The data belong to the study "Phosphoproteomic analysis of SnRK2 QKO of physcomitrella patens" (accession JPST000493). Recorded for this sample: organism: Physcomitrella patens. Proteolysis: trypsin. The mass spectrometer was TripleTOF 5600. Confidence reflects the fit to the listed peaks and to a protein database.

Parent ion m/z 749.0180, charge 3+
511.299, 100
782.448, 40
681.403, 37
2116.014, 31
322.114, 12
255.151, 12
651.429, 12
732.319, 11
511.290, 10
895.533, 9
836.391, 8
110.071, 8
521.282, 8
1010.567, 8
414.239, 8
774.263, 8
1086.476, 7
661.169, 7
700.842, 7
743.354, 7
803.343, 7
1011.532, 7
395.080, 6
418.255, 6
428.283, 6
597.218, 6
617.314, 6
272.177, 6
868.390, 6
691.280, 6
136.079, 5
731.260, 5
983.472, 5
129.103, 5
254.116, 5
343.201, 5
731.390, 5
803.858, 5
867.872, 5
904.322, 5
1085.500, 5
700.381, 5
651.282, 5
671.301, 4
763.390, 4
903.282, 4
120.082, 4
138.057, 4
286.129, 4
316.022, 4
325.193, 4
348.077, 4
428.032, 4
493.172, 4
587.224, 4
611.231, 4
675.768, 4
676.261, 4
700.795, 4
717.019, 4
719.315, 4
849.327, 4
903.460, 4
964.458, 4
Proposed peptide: DC[+305.0682]HELGKFDLTGIPAAPR, 0.85; else none of these, 0.15
Modified residues: glutathionylation on C2 | Molecular formula: C95H149N27O32S2 | Calculated mass: 2244.0303 Da | Matched intensity: 43% | Backbone bonds with an ion: 9 of 17 | Neutral mass: 2244.032 Da | Stretches of unproven order: D1-H3, E4-L5, G6-F8, G12-I13, P17-R18
Ion assignments: 272.177 [y2], 414.239 [y4], 511.299 [y5], 681.403 [y7], 782.448 [y8], 895.533 [y9], 1010.567 [y10], 661.169 [b3], 903.282 [b5], 675.768 [b9 2+], 867.872 [b13 2+], 743.354 [p-NH3 3+], 110.071 [immonium H], 120.082 [immonium F]